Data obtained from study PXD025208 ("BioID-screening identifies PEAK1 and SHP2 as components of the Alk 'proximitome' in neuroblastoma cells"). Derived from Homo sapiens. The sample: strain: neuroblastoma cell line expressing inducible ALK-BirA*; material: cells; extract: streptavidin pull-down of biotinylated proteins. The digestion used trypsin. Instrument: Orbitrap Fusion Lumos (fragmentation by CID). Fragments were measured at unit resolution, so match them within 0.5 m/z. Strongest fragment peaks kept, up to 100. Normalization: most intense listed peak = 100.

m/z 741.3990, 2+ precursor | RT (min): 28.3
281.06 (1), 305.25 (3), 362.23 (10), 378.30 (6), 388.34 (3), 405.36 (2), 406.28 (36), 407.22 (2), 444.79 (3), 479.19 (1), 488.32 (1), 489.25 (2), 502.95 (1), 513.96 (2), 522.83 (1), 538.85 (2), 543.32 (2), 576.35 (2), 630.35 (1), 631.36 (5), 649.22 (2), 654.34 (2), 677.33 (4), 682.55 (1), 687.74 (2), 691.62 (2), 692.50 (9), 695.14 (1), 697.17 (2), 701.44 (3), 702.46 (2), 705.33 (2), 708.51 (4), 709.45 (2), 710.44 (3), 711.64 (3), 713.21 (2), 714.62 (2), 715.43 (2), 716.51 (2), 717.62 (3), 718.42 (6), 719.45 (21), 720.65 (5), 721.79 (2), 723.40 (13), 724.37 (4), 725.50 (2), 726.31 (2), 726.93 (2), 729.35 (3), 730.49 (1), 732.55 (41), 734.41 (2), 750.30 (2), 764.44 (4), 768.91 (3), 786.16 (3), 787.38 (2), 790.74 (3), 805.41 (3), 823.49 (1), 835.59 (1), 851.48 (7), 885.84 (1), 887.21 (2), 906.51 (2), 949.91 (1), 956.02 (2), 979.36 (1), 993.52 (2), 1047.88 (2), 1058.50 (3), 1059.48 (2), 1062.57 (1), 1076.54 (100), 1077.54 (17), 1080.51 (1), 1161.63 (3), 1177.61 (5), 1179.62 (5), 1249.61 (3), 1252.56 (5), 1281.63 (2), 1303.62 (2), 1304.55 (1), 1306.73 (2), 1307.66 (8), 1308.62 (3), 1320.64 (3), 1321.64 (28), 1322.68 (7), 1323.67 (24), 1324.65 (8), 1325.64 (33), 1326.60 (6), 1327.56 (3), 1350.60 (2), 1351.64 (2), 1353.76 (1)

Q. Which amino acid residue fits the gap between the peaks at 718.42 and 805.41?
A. It works out to 86.99, which fits serine (S) (residue mass 87.03).

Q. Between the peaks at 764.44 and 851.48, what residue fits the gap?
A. Measured gap 87.04 versus residue mass 87.03: a match to serine (S).

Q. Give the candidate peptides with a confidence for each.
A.
1. [TMTpro]-TPQSSTSSVQR 0.99

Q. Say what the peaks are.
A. 1076.54 y10; 732.55 precursor-H2O++; 406.28 b1; 1077.54 y10 isotope; 1307.66 b10; 851.48 y8; 378.30 a1; 718.42 b4; 631.36 b3; 1179.62 b9; 677.33 y6; 764.44 y7; 805.41 b5; 1161.63 b9-H2O; 1058.50 y10-H2O; 701.44 b4-NH3; 1308.62 b10 isotope; 906.51 b6; 407.22 b1 isotope

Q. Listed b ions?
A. b1, b3, b4, b5, b6, b9 and b10.

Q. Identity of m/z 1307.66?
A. m/z: 1307.66 | Ion: b10 | Description: the first 10 residues (TPQSSTSSVQ), charge 1+